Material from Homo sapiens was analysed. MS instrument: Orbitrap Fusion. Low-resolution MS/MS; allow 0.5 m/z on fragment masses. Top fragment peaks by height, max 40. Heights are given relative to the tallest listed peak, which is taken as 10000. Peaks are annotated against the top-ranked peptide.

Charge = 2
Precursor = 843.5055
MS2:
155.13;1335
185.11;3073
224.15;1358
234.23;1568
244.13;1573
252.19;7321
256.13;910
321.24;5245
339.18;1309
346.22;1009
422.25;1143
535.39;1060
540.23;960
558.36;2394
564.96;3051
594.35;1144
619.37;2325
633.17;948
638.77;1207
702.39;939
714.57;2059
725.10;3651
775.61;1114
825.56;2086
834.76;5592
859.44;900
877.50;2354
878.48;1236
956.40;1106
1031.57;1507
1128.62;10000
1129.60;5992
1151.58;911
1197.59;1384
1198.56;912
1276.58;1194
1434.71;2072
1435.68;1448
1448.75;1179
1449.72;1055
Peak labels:
155.13 y1 +K(+8.01)
252.19 y2 +P
535.39 y5 +PSV
1031.57 y10
1128.62 y11 +P
564.96 y11^2
633.17 y12^2 +K(+8.01)
1448.75 y14 +PS
725.10 y14^2
775.61 y15^2 +T
422.25 b4
558.36 b5 +K(+8.01)
1151.58 b11
1434.71 b14 +PSV
234.23 y2-H2O
540.23 b5-H2O
834.76 precursor-H2O^2
1129.60 y11+i
1435.68 b14+i
1449.72 y14+i
Interpretation: K(+8.01)TPSK(+8.01)PPAQLSPSVPK(+8.01) (98%)
Modified residues: a heavy SILAC label on K1, a heavy SILAC label on K5 and a heavy SILAC label on K16; Matched intensity: 62%; Protein's organism: Homo sapiens; Residues the ladder does not order: P3-S4, P7-S11, P12-V14